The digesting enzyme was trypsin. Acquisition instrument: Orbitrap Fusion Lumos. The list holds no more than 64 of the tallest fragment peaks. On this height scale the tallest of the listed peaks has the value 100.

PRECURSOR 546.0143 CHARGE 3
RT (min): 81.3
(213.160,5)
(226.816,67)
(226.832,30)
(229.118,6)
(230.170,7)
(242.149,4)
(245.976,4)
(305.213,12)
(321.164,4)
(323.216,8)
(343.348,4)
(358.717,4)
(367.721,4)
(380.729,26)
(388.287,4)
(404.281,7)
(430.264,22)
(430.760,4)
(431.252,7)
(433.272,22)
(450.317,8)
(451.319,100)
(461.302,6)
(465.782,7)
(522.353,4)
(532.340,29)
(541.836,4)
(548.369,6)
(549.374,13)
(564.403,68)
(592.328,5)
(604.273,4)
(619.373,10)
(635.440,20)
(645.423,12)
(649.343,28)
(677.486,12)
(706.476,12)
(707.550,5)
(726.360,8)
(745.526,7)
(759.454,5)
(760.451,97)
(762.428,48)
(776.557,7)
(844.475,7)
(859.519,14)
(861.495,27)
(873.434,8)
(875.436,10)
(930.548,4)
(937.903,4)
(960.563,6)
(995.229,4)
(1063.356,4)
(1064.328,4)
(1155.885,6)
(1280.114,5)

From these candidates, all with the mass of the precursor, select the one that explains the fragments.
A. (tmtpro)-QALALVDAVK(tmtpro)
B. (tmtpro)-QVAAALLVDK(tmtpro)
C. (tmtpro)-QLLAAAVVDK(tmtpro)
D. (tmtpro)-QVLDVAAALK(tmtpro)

D, that is, (tmtpro)-QVLDVAAALK(tmtpro). Counting the matched b and y ions gives 2 for A, 3 for B, 2 for C and 10 for D.

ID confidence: confident
Explained peaks: int VL at 213.160 | int LD at 229.118 | int VAA at 242.149 | cleaved tag at 305.213 | b1 at 433.272 | y1 at 451.319 | b2 at 532.340 | y2 at 564.403 | y3 at 635.440 | b3 at 645.423 | y4 at 706.476 | b4 at 760.451 | b5 at 859.519 | b6 at 930.548